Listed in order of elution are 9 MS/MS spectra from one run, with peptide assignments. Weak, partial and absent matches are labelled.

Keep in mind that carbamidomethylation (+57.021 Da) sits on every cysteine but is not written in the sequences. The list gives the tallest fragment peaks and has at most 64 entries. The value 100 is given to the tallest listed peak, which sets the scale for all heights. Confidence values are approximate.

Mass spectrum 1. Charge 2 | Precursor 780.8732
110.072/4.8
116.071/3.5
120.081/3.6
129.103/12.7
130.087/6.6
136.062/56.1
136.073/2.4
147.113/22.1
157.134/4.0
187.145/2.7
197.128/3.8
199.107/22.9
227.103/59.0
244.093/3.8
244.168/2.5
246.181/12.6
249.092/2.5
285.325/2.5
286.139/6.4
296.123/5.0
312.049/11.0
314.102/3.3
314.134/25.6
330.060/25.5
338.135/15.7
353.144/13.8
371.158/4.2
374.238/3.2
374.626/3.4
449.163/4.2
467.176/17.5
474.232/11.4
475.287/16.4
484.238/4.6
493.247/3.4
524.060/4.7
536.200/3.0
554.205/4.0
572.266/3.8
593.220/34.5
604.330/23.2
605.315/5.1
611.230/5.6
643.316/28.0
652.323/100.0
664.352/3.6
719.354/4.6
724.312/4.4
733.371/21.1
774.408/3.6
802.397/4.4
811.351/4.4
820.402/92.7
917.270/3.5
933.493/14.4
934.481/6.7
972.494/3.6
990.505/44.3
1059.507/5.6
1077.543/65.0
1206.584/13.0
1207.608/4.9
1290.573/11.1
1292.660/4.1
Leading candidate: QEPESGLSEETQVK (confidence 0.99)
Mass error: +0.2 ppm | Protein match: DNA-dependent protein kinase catalytic subunit (PRKDC, P78527) | Taxon: Homo sapiens | Neutral mass: 1559.732 Da
Peak annotations: 129.103 y1-H2O, 130.087 y1-NH3, 147.113 y1, 199.107 int. EP-CO, 227.103 int. EP, 246.181 y2, 296.123 int. PES-H2O, 314.134 int. PES, 338.135 b3-NH3, 371.158 int. PESG, 374.238 y3, 467.176 b4-NH3, 475.287 y4, 484.238 int. PESGL, 554.205 b5-NH3, 604.330 y5, 611.230 b6-NH3, 643.316 y12-H2O++, 652.323 y12++, 724.312 b7-NH3, 733.371 y6, 802.397 y7-H2O, 811.351 b8-NH3, 820.402 y7, 933.493 y8, 972.494 y9-H2O, 990.505 y9, 1077.543 y10, 1206.584 y11

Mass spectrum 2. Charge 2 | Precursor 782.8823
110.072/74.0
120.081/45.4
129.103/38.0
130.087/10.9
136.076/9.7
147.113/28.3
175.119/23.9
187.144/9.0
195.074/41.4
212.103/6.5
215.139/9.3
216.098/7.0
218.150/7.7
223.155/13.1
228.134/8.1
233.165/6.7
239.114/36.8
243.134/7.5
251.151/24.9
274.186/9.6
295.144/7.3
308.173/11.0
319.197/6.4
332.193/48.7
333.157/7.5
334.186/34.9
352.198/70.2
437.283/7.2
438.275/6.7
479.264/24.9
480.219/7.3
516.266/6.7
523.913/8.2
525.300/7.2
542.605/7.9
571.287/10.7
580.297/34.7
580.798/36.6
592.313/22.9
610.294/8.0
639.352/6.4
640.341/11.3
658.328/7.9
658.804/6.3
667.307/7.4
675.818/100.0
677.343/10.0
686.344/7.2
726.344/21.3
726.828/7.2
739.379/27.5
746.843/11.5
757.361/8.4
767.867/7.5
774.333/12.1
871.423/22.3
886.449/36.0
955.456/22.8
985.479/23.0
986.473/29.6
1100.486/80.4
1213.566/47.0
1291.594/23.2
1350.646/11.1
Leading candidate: ITHLNN(deam)NFMFGQK (confidence 0.70); or ITHLN(deam)NNFMFGQK (confidence 0.25)
Protein match: Heterogeneous nuclear ribonucleoprotein L (HNRNPL, P14866) | Taxon: Homo sapiens | Neutral mass: 1563.750 Da
Peak annotations, taking the likeliest candidate: 110.072 H immonium, 120.081 F immonium, 129.103 y1-H2O, 130.087 y1-NH3, 147.113 y1, 187.144 a2, 215.139 b2, 223.155 int. HL-CO, 228.134 int. LN, 239.114 int. TH, 251.151 int. HL, 332.193 y3, 333.157 int. FGQ, 334.186 b3-H2O, 352.198 b3, 479.264 y4, 480.219 int. HLNN(deam), 610.294 y5, 667.307 y11-NH3++, 675.818 y11++, 726.344 y12++, 757.361 y6, 871.423 y7, 955.456 b8, 1100.486 y9, 1213.566 y10, 1350.646 y11

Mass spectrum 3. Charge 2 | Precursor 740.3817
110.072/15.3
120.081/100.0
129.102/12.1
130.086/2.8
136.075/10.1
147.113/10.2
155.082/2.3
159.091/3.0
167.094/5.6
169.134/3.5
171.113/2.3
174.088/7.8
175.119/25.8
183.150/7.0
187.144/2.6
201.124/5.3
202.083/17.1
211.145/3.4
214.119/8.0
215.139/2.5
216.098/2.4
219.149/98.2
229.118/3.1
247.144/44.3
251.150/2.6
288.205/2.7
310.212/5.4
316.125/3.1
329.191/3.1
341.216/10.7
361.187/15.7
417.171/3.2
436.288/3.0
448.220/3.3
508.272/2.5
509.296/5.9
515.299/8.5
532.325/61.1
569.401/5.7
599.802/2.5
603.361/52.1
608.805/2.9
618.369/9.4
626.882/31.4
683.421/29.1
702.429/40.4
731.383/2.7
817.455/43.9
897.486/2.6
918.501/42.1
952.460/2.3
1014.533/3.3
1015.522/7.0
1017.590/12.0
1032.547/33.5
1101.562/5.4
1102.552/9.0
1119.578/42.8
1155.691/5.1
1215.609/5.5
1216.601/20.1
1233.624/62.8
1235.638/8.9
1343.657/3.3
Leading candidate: FVNSNTDVAPFLR (confidence 0.99)
Mass error: -2.0 ppm | Protein match: Probable ATP-dependent RNA helicase DDX27 (DDX27, Q96GQ7) | Taxon: Homo sapiens | Neutral mass: 1478.749 Da
Peak annotations: 120.081 F immonium, 171.113 int. VA, 174.088 int. NS-CO, 175.119 y1, 202.083 int. NS, 214.119 int. VN, 216.098 int. NT, 219.149 a2, 247.144 b2, 288.205 y2, 316.125 int. NSN, 361.187 b3, 417.171 int. NSNT, 448.220 b4, 515.299 y4-NH3, 532.325 y4, 603.361 y5, 608.805 y11-NH3++, 702.429 y6, 731.383 precursor-H2O++, 817.455 y7, 918.501 y8, 1014.533 y9-H2O, 1015.522 y9-NH3, 1032.547 y9, 1101.562 y10-H2O, 1102.552 y10-NH3, 1119.578 y10, 1215.609 y11-H2O, 1216.601 y11-NH3, 1233.624 y11

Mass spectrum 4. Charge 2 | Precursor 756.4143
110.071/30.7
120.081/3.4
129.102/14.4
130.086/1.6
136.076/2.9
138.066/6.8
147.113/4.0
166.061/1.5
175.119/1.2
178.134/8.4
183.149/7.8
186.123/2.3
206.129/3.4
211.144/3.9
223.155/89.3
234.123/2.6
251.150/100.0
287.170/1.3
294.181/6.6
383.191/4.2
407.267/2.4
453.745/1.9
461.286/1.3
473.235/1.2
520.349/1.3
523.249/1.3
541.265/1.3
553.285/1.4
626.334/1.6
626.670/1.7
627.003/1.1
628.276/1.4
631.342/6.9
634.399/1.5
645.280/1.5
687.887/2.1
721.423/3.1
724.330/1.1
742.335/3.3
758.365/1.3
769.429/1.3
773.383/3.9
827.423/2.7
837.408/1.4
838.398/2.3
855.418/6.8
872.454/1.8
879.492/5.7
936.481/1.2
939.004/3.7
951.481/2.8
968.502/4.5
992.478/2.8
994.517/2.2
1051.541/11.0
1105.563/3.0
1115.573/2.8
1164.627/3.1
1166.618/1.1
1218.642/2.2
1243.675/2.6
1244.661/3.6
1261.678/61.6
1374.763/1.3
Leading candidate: HLPIGDSASNLLFK (confidence 0.99)
Mass error: -0.2 ppm | Protein match: CTP synthase 2 (CTPS2, Q9NRF8) | Taxon: Homo sapiens | Neutral mass: 1510.814 Da
Peak annotations: 110.071 H immonium, 120.081 F immonium, 129.102 y1-H2O, 130.086 y1-NH3, 147.113 y1, 183.149 int. LP-CO, 211.144 int. LP, 223.155 a2, 251.150 b2, 294.181 y2, 383.191 int. PIGD, 407.267 y3, 461.286 b4, 520.349 y4, 541.265 int. PIGDSA, 553.285 b11++, 631.342 y12++, 687.887 y13++, 721.423 y6, 879.492 y8, 992.478 b10, 994.517 y9, 1051.541 y10, 1105.563 b11, 1164.627 y11, 1218.642 b12, 1243.675 y12-H2O, 1244.661 y12-NH3, 1261.678 y12, 1374.763 y13

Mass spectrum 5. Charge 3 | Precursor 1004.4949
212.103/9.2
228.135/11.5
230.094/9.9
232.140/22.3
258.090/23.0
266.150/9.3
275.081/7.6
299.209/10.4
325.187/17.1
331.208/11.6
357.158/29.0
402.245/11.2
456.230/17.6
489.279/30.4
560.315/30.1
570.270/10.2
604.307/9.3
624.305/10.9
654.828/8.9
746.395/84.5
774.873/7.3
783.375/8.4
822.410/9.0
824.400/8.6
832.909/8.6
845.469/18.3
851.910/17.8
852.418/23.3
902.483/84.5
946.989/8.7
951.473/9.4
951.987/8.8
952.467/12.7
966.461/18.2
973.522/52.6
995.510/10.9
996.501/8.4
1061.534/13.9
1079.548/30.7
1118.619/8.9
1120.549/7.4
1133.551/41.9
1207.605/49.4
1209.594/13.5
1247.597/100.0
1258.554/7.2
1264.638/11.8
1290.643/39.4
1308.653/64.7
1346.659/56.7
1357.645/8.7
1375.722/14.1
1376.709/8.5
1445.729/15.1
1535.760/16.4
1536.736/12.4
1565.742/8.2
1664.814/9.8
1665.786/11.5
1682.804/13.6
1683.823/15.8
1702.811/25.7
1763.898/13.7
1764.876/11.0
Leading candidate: VAGVETQHGSIQTPCVVNCAGVWASAVGR isolated at M+1 (confidence 0.90)
Protein match: Sarcosine dehydrogenase, mitochondrial (SARDH, Q9UL12) | Taxon: Homo sapiens | Neutral mass: 3010.463 Da (M+1 peak)
Peak annotations: 228.135 b3, 230.094 int. PC-CO, 232.140 y2, 258.090 int. PC, 275.081 int. NC, 331.208 y3, 357.158 int. PCV, 402.245 y4, 456.230 int. PCVV, 489.279 y5, 560.315 y6, 570.270 int. PCVVN, 604.307 b12++, 624.305 y12++, 654.828 b13++, 746.395 y7, 783.375 b15++, 822.410 b8, 824.400 b16-NH3++, 832.909 b16++, 845.469 y8, 851.910 y16++, 852.418 y16++ iso1, 902.483 y9, 966.461 b10, 973.522 y10, 1061.534 b11-H2O, 1079.548 b11, 1133.551 y11, 1207.605 b12, 1247.597 y12, 1290.643 b13-H2O, 1308.653 b13, 1346.659 y13, 1445.729 y14, 1565.742 b15, 1664.814 b16, 1702.811 y16

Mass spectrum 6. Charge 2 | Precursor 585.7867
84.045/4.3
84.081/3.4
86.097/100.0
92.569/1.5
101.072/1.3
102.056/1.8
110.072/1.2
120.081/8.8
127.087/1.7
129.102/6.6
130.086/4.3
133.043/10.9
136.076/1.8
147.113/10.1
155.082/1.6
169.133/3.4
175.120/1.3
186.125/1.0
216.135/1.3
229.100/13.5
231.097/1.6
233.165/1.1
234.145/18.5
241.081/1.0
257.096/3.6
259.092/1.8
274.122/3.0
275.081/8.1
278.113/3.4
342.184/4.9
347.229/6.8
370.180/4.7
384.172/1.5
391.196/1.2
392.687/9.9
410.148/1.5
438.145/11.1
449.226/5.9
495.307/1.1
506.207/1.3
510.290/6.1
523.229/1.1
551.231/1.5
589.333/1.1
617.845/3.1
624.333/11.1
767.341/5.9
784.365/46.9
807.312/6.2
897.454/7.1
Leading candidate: CLICNYLSK (confidence 0.99)
Mass error: +1.3 ppm | Protein match: Replication factor C subunit 5 (RFC5, P40937) | Taxon: Homo sapiens | Neutral mass: 1169.559 Da
Peak annotations: 84.081 K-NH3 immonium, 86.097 L/I immonium, 129.102 y1-H2O, 130.086 y1-NH3, 133.043 a1, 136.076 Y immonium, 147.113 y1, 216.135 y2-H2O, 234.145 y2, 274.122 b2, 275.081 int. CN, 278.113 int. NY, 347.229 y3, 384.172 y6-NH3++, 391.196 int. NYL, 392.687 y6++, 438.145 int. CNY, 449.226 y7++, 510.290 y4, 551.231 int. ICNY, 624.333 y5, 767.341 y6-NH3, 784.365 y6, 807.312 b6-NH3, 897.454 y7

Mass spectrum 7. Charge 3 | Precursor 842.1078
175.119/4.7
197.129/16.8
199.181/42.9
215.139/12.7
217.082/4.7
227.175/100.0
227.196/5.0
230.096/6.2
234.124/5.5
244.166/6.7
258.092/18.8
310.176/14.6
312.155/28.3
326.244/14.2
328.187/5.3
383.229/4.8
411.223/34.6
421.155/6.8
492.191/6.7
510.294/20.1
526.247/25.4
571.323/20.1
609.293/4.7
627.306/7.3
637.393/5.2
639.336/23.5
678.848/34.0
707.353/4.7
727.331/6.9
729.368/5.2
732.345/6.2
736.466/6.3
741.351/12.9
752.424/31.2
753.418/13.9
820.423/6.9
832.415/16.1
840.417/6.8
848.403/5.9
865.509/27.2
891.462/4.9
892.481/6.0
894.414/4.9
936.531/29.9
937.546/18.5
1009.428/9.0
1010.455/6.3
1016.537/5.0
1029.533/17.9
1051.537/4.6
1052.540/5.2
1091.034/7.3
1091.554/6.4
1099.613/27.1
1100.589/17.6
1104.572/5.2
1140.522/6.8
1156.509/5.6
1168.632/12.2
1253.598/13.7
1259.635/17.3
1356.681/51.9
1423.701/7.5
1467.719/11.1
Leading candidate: LLVPVDVDTNTPCYALLEVTYK isolated at M+1 (confidence 0.90)
Protein match: Anaphase-promoting complex subunit 1 (ANAPC1, Q9H1A4) | Taxon: Homo sapiens | Neutral mass: 2523.302 Da (M+1 peak)
Peak annotations: 197.129 int. VP, 199.181 a2, 217.082 int. DT, 227.175 b2, 230.096 int. PC-CO, 258.092 int. PC, 310.176 y2, 312.155 int. PVD, 326.244 b3, 411.223 y3, 421.155 int. PCY, 492.191 int. PCYA, 510.294 y4, 637.393 b6, 639.336 y5, 678.848 y11++, 729.368 y12++, 736.466 b7, 752.424 y6, 865.509 y7, 936.531 y8, 1091.034 y19-NH3++, 1099.613 y9, 1259.635 y10, 1356.681 y11

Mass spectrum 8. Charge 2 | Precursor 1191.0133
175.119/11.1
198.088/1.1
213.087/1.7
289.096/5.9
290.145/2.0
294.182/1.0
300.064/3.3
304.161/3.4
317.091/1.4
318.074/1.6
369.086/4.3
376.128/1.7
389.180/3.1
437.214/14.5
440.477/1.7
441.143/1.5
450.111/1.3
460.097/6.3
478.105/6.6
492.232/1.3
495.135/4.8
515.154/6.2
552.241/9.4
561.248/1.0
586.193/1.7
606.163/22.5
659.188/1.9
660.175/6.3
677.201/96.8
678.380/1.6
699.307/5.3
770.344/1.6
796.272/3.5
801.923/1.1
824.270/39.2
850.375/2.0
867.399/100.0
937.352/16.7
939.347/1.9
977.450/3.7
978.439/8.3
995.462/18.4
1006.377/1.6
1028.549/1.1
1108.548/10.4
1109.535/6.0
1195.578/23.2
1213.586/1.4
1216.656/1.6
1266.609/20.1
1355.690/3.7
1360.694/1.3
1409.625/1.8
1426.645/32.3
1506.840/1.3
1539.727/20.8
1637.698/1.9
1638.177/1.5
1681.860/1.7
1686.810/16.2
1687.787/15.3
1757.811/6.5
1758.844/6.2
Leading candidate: CSSCQAFLCASLQPAFDFDR isolated at M+1 (confidence 0.90)
Protein match: Zinc finger C3HC-type protein 1 (ZC3HC1, Q86WB0) | Taxon: Homo sapiens | Neutral mass: 2380.012 Da (M+1 peak)
Peak annotations: 175.119 y1, 289.096 int. CQ, 290.145 y2, 317.091 b3-H2O, 376.128 int. SCQ, 437.214 y3, 495.135 b4, 552.241 y4, 606.163 b5-NH3, 677.201 b6-NH3, 699.307 y5, 770.344 y6, 824.270 b7-NH3, 850.375 y7-NH3, 867.399 y7, 937.352 b8-NH3, 977.450 y8-H2O, 978.439 y8-NH3, 995.462 y8, 1108.548 y9, 1195.578 y10, 1266.609 y11, 1409.625 y12-NH3, 1426.645 y12, 1539.727 y13, 1686.810 y14, 1757.811 y15

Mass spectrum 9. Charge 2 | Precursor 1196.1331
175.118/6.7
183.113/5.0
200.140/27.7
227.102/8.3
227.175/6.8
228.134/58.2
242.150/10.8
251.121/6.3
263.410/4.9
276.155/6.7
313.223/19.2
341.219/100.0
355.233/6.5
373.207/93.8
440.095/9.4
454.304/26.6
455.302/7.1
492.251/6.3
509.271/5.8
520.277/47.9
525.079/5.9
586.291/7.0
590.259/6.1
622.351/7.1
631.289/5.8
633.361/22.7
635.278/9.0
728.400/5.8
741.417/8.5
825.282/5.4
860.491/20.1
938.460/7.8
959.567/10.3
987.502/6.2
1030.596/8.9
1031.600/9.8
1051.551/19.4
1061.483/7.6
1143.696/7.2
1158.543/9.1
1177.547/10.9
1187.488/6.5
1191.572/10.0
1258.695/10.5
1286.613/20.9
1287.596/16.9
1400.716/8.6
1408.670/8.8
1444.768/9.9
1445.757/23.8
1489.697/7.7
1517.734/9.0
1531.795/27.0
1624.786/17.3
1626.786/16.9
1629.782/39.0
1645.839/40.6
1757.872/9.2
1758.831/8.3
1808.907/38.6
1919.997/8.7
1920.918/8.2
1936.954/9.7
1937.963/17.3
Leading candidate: NLLLQYNSGEDLAVNIIFPEK isolated at M+1 (confidence 0.90)
Protein match: Protein delta homolog 1 (DLK1, P80370) | Taxon: Homo sapiens | Neutral mass: 2390.252 Da (M+1 peak)
Peak annotations: 200.140 a2, 227.102 int. PE, 227.175 int. LL, 228.134 b2, 242.150 int. LQ, 276.155 y2, 313.223 a3, 341.219 b3, 355.233 int. LLQ, 373.207 y3, 454.304 b4, 520.277 y4, 633.361 y5, 728.400 b6-NH3, 860.491 y7, 959.567 y8, 1030.596 y9, 1031.600 y9 iso1, 1143.696 y10, 1258.695 y11, 1444.768 y13, 1531.795 y14, 1626.786 b15-H2O, 1645.839 y15, 1808.907 y16, 1936.954 y17, 1937.963 y17 iso1

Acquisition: Species sampled: Homo sapiens. Sample details: run type: fraction series; strain: Hep3B; material: cells; health: hepatocellular carcinoma; method: Q Exactive, data-dependent LC-MS/MS; fraction: fraction 13. The peptide ions were fragmented by HCD.